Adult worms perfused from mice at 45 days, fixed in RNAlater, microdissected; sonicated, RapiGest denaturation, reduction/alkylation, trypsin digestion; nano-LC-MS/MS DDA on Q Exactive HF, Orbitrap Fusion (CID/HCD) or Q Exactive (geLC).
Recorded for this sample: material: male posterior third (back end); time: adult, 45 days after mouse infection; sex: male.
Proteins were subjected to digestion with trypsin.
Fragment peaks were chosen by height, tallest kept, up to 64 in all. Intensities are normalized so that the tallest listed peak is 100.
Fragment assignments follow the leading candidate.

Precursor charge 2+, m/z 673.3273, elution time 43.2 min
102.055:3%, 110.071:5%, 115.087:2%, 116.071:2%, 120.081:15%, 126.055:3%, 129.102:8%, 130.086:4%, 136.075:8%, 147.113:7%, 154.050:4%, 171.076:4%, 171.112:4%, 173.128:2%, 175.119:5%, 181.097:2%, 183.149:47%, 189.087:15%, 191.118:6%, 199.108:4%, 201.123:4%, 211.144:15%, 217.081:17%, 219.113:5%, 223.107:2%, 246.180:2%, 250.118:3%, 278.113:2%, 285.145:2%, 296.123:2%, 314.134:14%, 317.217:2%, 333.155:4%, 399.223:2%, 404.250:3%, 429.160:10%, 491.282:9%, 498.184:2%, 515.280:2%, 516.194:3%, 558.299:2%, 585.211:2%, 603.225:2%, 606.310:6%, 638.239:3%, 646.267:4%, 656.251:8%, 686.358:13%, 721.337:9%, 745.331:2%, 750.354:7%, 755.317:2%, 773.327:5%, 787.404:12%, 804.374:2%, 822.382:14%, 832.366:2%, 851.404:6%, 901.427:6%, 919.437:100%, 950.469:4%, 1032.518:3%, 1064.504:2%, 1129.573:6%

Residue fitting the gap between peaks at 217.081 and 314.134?
The match is proline (P): gap 97.053, residue mass 97.053.

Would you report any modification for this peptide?
No modifications to list.

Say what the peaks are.
147.113 y1 +K
246.180 y2 +V
317.217 y3 +A
404.250 y4 +S
491.282 y5 +S
606.310 y6 +D
721.337 y7 +D
822.382 y8 +T
919.437 y9 +P
1032.518 y10 +L
1129.573 y11 +P
217.081 b2 +SE
314.134 b3 +P
129.102 y1-H2O
130.086 y1-NH3
804.374 y8-H2O
901.427 y9-H2O
296.123 b3-H2O
189.087 a2
171.112 internal-AV
181.097 internal-PT-H2O
183.149 internal-PL-CO
199.108 internal-PT
211.144 internal-PL
429.160 internal-PTDD
516.194 internal-PTDDS
603.225 internal-PTDDSS
102.055 immonium E

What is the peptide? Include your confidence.
SEPLPTDDSSAVK [secure]

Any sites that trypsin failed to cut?
No, none.

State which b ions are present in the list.
b2 and b3.

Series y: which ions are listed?
y1, y2, y3, y4, y5, y6, y7, y8, y9, y10 and y11.